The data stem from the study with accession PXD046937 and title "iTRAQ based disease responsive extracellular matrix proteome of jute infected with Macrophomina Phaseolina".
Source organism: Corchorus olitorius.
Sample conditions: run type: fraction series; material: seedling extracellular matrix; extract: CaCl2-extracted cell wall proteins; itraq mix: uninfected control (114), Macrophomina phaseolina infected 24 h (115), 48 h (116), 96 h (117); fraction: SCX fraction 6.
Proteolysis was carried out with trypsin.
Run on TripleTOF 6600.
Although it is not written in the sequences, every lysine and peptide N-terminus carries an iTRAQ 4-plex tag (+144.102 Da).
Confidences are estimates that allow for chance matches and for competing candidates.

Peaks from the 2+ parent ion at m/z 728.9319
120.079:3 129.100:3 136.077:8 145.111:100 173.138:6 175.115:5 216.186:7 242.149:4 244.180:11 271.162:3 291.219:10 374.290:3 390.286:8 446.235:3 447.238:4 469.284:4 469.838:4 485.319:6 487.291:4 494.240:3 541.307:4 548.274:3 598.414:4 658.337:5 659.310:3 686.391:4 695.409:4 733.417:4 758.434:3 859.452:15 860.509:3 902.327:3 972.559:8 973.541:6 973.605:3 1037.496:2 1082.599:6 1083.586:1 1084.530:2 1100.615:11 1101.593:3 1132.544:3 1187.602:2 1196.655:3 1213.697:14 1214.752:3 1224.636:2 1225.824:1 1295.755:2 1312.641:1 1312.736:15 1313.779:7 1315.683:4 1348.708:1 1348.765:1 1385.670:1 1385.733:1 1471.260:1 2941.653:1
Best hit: VLQLETAAGAAIR
Confidence in the match: firm
Modified residues: only the fixed ones
Formula: C61[13C]3H113N18[15N]O19
Precursor mass error: -2.7 ppm
Intensity explained: 56%
Bond coverage: 6 of 12
Protein match: UTP--glucose-1-phosphate uridylyltransferase (COLO4_19771, A0A1R3J3J9)
Organism: Corchorus olitorius
Neutral mass: 1455.849 Da
Order not shown by the fragments: E5-A8, G9-I12
Peak labels:
- tag ion, 145.111
- y(1), 175.115
- a(1), 216.186
- b(1), 244.180
- y(6)-NH3++, 271.162
- b(3), 485.319
- y(5), 487.291
- y(6)-NH3, 541.307
- b(4), 598.414
- y(9), 859.452
- y(10), 972.559
- y(11)-H2O, 1082.599
- y(11)-NH3, 1083.586
- y(11), 1100.615
- y(12)-NH3, 1196.655
- y(12), 1213.697